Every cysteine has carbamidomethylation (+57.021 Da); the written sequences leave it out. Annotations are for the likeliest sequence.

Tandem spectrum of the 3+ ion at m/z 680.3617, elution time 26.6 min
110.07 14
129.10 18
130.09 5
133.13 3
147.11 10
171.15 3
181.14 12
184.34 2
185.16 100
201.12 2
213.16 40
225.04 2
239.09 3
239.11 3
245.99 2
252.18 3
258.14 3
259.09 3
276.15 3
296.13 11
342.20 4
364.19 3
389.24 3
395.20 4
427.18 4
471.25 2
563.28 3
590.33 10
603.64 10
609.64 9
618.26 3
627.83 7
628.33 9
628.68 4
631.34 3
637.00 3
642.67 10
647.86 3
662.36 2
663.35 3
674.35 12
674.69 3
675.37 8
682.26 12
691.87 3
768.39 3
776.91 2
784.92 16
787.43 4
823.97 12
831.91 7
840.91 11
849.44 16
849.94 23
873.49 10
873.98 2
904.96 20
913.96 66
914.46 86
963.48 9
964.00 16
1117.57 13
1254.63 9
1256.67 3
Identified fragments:
mz,ion
147.11,y1 +K
276.15,y2 +E
389.24,y3 +L
674.35,y6 +NGN
787.43,y7 +L
1117.57,y10 +SDK
1254.63,y11 +H
627.83,y11(2+)
691.87,y12(2+) +K
784.92,y14(2+) +SV
849.44,y15(2+) +E
913.96,y16(2+) +E
609.64,y16(3+)
963.48,y17(2+) +V
642.67,y17(3+)
213.16,b2 +LV
342.20,b3 +E
129.10,y1-H2O
130.09,y1-NH3
258.14,y2-H2O
904.96,y16-H2O(2+)
185.16,a2
674.69,precursor-NH3(3+)
259.09,int(EE)
471.25,int(DKLN)
110.07,imm. H
628.33,y11(2+) M+1
849.94,y15(2+) M+1
914.46,y16(2+) M+1
Likeliest peptide: LVEESVKHSDKLNGNLEK
P(correct): 99%
Error: -3.0 ppm; Matched intensity: 73%; Bonds covered: 12 of 17; Source protein: Kinesin-like protein KIF11 (KIF11, P52732); Neutral mass: 2038.063 Da

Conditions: Origin (species): Homo sapiens. Recorded for this sample: extract: whole proteome; method: triplex SILAC (light/medium/heavy), basic reversed-phase fractionation, Q Exactive; silac mix: light lenalidomide 1 uM, medium lenalidomide 10 uM, heavy DMSO; fraction: 22. Proteins were cut into peptides with trypsin. The fragmentation method was HCD.